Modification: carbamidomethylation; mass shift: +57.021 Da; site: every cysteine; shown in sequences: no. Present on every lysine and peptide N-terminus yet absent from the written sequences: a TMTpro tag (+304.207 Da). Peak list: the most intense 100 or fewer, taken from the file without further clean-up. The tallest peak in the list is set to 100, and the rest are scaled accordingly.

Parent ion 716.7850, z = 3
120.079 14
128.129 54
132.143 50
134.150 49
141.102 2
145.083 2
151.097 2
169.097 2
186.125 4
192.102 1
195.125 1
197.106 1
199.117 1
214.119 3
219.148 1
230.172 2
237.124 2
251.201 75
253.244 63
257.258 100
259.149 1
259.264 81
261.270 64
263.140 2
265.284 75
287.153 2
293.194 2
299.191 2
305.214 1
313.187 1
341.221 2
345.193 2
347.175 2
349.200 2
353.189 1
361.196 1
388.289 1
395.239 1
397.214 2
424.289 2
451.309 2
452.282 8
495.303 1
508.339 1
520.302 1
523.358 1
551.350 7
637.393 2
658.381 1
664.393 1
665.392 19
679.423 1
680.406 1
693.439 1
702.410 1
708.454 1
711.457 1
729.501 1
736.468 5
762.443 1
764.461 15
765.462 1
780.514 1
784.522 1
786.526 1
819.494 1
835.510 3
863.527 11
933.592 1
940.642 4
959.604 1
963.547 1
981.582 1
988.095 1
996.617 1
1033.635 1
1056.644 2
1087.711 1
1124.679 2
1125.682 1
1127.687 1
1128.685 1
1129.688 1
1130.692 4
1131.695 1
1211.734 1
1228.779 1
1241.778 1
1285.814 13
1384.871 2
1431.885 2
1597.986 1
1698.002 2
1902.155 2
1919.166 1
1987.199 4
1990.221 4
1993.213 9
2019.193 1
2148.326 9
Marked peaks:
- 940.642: y3 +GKK
- 1087.711: y4 +F
- 1285.814: y6 +PT
- 1384.871: y7 +V
- 1597.986: y9 +NV
- 452.282: b1 +F
- 551.350: b2 +V
- 665.392: b3 +N
- 764.461: b4 +V
- 863.527: b5 +V
- 424.289: a1
- 523.358: a2
- 637.393: a3
- 736.468: a4
- 2148.326: precursor
- 120.079: imm. F
- 305.214: tag ion
- 128.129: tag reporter
- 132.143: tag reporter
- 134.150: tag reporter
- 765.462: b4 isotope
Putative peptide: FVNVVPTFGKK
Certainty: secure
Modifications: only the fixed ones | Precursor mass error: +2.0 ppm | Share of listed intensity explained: 32% | Backbone bonds with an ion: 7 of 10 | Measured neutral mass: 2147.333 Da

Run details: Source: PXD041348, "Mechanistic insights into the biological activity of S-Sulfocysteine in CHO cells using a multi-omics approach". The sample was obtained from Cricetulus griseus. Recorded for this sample: run type: fraction series; strain: CHO-K1 GS; material: cells; extract: tryptic peptides, high pH reversed-phase fraction; fraction: fraction 4. The protease used was trypsin. The measurements were made on timsTOF Pro.